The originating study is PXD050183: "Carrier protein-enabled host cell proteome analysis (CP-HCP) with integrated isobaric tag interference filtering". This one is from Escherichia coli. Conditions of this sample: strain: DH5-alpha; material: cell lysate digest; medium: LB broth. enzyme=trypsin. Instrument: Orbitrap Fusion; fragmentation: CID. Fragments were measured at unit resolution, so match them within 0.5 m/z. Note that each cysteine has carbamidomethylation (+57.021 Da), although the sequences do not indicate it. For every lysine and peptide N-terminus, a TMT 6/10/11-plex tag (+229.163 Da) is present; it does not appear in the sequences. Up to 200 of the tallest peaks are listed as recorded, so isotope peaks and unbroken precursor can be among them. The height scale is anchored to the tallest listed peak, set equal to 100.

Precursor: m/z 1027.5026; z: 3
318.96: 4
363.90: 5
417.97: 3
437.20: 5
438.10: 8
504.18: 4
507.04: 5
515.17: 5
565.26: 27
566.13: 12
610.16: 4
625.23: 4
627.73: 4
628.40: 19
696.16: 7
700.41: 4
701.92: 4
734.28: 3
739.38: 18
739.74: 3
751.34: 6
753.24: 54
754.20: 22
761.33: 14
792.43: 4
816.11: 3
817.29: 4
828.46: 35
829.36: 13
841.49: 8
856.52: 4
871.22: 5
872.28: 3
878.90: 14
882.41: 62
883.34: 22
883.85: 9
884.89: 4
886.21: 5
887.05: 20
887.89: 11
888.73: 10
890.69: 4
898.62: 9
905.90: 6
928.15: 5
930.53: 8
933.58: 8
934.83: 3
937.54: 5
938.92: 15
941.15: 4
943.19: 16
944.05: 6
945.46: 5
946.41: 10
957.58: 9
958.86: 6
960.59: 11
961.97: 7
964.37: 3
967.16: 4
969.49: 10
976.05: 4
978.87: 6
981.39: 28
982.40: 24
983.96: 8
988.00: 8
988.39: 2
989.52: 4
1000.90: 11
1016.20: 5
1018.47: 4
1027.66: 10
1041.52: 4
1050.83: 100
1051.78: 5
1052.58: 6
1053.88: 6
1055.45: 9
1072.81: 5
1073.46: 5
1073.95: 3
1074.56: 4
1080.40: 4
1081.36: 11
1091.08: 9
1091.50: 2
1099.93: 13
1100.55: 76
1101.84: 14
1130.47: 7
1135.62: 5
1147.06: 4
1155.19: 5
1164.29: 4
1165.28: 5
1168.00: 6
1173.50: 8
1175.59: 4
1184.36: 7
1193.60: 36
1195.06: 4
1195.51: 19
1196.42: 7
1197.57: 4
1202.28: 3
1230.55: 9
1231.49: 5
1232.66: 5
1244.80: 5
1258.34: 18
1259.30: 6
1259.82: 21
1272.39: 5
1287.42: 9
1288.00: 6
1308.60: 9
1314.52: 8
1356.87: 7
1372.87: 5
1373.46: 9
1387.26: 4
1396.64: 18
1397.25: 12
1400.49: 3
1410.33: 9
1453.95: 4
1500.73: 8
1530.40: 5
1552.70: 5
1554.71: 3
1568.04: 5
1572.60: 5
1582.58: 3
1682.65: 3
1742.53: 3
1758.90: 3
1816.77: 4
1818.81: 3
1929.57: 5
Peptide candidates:
1) EGVITVEDGTGLQDELDVVEGMQFDR	very high, 99%
Modified residues: only the fixed ones
Matched intensity: 43%
Bonds covered: 14 of 25
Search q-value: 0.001
Source protein: Chaperonin GroEL (groEL, P0A6F7)
Protein positions: 172-197
Precursor neutral mass: 3079.486 Da
Fragment ions:
437.20,y3
565.26,y4
566.13,y4 M+1
628.40,b4
753.24,y6
754.20,y6 M+1
828.46,b6
829.36,b6 M+1
882.41,y7
883.34,y7 M+1
887.05,b15(2+)
957.58,b7
964.37,y8-NH3
981.39,y8
1000.90,b17(2+)
1050.83,b18(2+)
1080.40,y9
1091.08,b19-H2O(2+)
1100.55,b19(2+)
1195.51,y10
1196.42,y10 M+1
1230.55,b10
1231.49,b10 M+1
1308.60,y11
1396.64,b24(2+)
1552.70,y13